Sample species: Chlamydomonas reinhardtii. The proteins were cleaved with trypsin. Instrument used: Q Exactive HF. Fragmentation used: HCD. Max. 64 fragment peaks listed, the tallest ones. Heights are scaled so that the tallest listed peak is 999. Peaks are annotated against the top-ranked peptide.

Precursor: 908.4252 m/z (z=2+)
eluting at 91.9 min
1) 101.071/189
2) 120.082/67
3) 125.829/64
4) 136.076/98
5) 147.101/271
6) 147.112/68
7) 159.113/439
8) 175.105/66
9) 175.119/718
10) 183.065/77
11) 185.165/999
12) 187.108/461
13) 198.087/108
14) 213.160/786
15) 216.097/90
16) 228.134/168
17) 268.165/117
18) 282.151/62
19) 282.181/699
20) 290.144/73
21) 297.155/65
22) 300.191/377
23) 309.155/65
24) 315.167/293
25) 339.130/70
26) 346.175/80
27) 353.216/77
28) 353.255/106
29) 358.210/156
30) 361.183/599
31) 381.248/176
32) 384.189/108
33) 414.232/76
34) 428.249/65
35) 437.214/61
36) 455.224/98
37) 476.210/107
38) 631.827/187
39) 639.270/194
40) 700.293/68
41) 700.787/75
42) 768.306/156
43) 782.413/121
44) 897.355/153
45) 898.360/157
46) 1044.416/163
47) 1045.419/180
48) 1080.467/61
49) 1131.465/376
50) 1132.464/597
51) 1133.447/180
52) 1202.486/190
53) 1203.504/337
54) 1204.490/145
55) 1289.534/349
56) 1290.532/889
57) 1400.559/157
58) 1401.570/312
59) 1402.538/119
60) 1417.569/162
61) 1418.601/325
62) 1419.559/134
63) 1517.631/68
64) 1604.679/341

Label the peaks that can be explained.
y1 +R	175.119
y2 +D	290.144
y3 +A	361.183
y4 +D	476.210
y5 +Y	639.270
y6 +E	768.306
y7 +E	897.355
y8 +F	1044.416
y9 +S	1131.465
y10 +A	1202.486
y11 +S	1289.534
y12 +Q	1417.569
b2 +IV	213.160
b3 +S	300.191
y12-NH3	1400.559
y12-H2O 2+	700.293
y12-NH3 2+	700.787
b3-H2O	282.181
b4-H2O	381.248
a2	185.165
int VS-CO	159.113
int VS	187.108
int QS-H2O	198.087
int QS	216.097
int VQ	228.134
int SVQ-H2O	297.155
int SVQ	315.167
int VSVQ	414.232
imm. Q	101.071
imm. F	120.082
imm. Y	136.076
y7 isotope	898.360
y8 isotope	1045.419

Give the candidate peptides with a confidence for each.
IVSVQSASFEEYDADR (0.99)

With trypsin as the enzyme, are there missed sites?
None.

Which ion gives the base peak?
The peak at m/z 185.165 is a2: the first 2 residues (IV), charge 1+, minus CO.